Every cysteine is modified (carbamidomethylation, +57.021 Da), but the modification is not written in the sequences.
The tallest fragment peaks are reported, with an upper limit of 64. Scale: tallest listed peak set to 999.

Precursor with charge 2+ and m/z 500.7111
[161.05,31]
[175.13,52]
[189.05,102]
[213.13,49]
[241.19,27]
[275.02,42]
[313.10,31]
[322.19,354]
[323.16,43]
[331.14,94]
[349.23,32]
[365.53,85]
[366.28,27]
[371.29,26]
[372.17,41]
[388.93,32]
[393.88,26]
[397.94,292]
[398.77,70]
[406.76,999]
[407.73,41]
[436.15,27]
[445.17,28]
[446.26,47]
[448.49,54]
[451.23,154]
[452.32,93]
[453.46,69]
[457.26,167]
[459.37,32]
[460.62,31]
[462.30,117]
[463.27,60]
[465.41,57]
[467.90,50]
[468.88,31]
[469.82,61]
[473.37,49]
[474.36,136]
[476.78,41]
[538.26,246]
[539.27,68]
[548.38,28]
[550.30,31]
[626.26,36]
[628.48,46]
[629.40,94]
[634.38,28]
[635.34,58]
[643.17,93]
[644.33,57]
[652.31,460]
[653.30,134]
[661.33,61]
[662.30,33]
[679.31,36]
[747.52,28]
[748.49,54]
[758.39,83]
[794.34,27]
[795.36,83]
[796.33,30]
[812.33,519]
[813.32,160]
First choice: STCNSEFR [99%]
Formula: C39H61N13O16S
Precursor error: -0.3 ppm
Matched intensity: 62%
Bonds covered: 7 of 7
Species: Mesomycoplasma hyopneumoniae
Explained peaks: 406.76 -> y6^2, 812.33 -> y6, 652.31 -> y5, 322.19 -> y2, 538.26 -> y4, 457.26 -> y7^2, 813.32 -> y6 isotope, 451.23 -> y3, 653.30 -> y5 isotope, 189.05 -> b2, 331.14 -> b3-18, 795.36 -> y6-17, 539.27 -> y4 isotope, 635.34 -> y5-17, 175.13 -> y1, 679.31 -> b6, 349.23 -> b3, 550.30 -> b5, 161.05 -> a2, 796.33 -> y6-17 isotope, 634.38 -> y5-18, 445.17 -> b4-18, 794.34 -> y6-18

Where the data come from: Species listed for the study: Mesomycoplasma hyopneumoniae 232 and Mycoplasma feriruminatoris. Conditions of this sample: strain: 232; material: cells; medium: Hayflick medium without glucose with 0.5% sodium pyruvate; time: 48 h growth. Cleaved with trypsin. Instrument: LTQ Orbitrap Velos (fragmentation by CID). Fragments were measured at unit resolution, so match them within 0.5 m/z.